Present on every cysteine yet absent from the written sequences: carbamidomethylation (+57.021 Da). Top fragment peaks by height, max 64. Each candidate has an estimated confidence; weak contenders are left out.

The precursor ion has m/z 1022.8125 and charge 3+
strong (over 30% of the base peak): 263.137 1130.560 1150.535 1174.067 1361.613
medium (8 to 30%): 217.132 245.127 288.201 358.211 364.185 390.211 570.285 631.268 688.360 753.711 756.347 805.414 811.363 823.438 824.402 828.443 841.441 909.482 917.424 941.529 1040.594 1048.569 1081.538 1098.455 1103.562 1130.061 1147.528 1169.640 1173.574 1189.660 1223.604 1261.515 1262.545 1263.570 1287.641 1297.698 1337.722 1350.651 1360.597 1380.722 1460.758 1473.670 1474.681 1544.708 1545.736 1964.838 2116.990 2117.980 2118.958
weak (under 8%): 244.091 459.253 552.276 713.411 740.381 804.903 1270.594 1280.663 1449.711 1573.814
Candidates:
- KFDFQGTCNYVLATTGCPGVSTQGLTPF, high
Modified residues: only the fixed ones
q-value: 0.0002
Cleavage: one end was not made by the enzyme
Marked peaks:
245.127	y2-H2O
263.137	y2
364.185	y3
459.253	y4-H2O
570.285	int(PGVSTQ)
631.268	b10++
824.402	b7
1098.455	b9
1103.562	y11
1261.515	b10
1360.597	b11
1473.670	b12
1474.681	b12 M+1
1544.708	b13
2117.980	b19

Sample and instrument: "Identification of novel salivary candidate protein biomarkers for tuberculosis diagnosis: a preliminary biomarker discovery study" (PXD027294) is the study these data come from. The sample was sourced from Homo sapiens. Experimental condition: material: saliva. Peptides were produced with trypsin as the protease. Data were collected with HCD fragmentation on Q Exactive.